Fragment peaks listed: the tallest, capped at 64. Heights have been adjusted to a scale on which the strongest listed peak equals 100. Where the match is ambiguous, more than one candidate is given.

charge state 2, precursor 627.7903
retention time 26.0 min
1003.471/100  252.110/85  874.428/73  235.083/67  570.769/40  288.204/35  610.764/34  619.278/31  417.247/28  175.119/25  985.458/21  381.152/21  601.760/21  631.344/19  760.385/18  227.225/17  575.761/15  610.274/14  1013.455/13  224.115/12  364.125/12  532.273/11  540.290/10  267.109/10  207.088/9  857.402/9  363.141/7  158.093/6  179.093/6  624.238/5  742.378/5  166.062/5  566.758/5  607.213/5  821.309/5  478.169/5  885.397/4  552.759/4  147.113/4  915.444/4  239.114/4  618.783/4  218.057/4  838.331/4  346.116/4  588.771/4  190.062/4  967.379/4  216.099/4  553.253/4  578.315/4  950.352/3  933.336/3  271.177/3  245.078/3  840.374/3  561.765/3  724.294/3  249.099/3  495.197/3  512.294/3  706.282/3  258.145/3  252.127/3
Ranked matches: {"NHENEVDELR": "99%"}
Error: +1.9 ppm | Taxon: Danio rerio | Precursor neutral mass: 1253.566 Da | Residues whose order the peaks leave open: none
What each peak is: y(1)-NH3 at 158.09, y(1) at 175.12, a(2) at 224.12, b(2)-NH3 at 235.08, int. HE-CO at 239.11, int. DE at 245.08, int. HE-H2O at 249.10, b(2) at 252.11, int. HE at 267.11, y(2)-NH3 at 271.18, y(2) at 288.20, b(3)-H2O at 363.14, b(3)-NH3 at 364.13, b(3) at 381.15, y(3) at 417.25, b(4)-NH3 at 478.17, b(4) at 495.20, y(4) at 532.27, y(9)-H2O^2 at 561.77, y(9)^2 at 570.77, b(5)-NH3 at 607.21, precursor-H2O^2 at 618.78, precursor-NH3^2 at 619.28, b(5) at 624.24, y(5) at 631.34, b(6)-NH3 at 706.28, y(6)-H2O at 742.38, y(6) at 760.39, b(7)-NH3 at 821.31, b(7) at 838.33, y(7)-NH3 at 857.40, y(7) at 874.43, b(8)-NH3 at 950.35, b(8) at 967.38, y(8)-H2O at 985.46, y(8) at 1003.47

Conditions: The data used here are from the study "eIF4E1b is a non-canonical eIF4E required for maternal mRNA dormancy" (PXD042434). The sample was taken from Danio rerio. Enzymatic digestion was performed using trypsin. The peptide ions were fragmented by HCD.